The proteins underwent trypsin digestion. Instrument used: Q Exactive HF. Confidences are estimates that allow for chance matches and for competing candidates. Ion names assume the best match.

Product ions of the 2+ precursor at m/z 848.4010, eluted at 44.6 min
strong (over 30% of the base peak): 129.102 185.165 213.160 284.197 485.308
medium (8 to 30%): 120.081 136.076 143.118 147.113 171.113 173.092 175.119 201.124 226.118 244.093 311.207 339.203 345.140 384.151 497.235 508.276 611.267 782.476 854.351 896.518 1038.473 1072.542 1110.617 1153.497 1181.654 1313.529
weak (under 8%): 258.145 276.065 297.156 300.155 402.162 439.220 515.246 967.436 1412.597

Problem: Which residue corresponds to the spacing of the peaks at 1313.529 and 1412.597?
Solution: The two peaks differ by 99.068; this matches valine (V), residue mass 99.068.

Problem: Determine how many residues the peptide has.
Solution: Length: 15 residues.

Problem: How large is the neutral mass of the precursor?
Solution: 1694.787 Da; that is (m/z − 1.00728) times 2.

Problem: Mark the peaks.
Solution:
129.102 → y1-H2O
136.076 → immonium Y
147.113 → y1
185.165 → a2
213.160 → b2
258.145 → y2-H2O
284.197 → b3
300.155 → int(DAL)
439.220 → y3
611.267 → y5
854.351 → y7
967.436 → y8
1038.473 → y9
1153.497 → y10
1313.529 → y11
1412.597 → y12

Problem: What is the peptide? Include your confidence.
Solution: VLAVC(+57.02)DALNEGDYEK
Confidence in the match: very strong
Competing matches: -